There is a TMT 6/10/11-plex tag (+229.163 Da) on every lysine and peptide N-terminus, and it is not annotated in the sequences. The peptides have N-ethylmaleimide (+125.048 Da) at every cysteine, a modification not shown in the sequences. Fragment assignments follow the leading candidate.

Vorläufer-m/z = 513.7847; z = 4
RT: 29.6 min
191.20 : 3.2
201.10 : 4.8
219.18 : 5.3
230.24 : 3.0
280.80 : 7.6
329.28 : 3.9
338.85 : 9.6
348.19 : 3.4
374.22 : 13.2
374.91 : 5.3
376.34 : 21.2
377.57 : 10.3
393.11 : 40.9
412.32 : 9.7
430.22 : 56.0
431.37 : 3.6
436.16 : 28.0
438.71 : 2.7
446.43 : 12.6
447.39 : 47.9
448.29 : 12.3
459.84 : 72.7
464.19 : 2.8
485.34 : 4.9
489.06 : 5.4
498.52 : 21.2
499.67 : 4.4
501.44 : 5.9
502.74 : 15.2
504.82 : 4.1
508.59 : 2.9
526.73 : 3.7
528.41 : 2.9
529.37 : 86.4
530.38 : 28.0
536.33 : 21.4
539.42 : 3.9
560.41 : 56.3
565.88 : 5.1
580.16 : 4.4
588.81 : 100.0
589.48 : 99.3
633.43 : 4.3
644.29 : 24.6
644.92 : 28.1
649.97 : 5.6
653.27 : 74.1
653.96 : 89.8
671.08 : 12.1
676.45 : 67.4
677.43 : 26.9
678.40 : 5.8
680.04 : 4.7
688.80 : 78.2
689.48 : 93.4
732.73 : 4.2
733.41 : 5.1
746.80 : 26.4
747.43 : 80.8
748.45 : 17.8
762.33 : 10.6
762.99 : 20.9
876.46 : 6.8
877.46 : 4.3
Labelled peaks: 376.34 -> y1 +K, 447.39 -> y2 +A, 560.41 -> y3 +L, 280.80 -> y3++, 446.43 -> y6++ +HGH, 588.81 -> y8++ +GC, 393.11 -> y8+++, 653.27 -> y9++ +E, 436.16 -> y9+++, 688.80 -> y10++ +A, 459.84 -> y10+++, 762.33 -> y11++ +F, 329.28 -> b1 +V, 430.22 -> b2 +T, 529.37 -> b3 +V, 676.45 -> b4 +F, 338.85 -> b4++, 747.43 -> b5 +A, 876.46 -> b6 +E, 649.97 -> b9++ +GCH, 746.80 -> b11++ +GH, 498.52 -> b11+++, 412.32 -> b2-H2O, 501.44 -> a3, 374.22 -> y7+++ or b5++, 431.37 -> b2 isotope, 448.29 -> y2 isotope, 530.38 -> b3 isotope, 677.43 -> b4 isotope, 748.45 -> b5 isotope, 877.46 -> b6 isotope
Putative peptide: VTVFAEGCHGHLAK
Confidence in the match: 0.99
Not ruled out: none
Mass error: +3.3 ppm | Explained intensity: 67% | Organism: Mus musculus | Precursor neutral mass: 2051.110 Da

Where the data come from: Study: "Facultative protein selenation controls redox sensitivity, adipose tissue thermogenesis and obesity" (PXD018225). The material is from Mus musculus. The proteins were cleaved with trypsin. Setup: LTQ Orbitrap Velos, CID. Fragment m/z values are accurate only to about 0.5.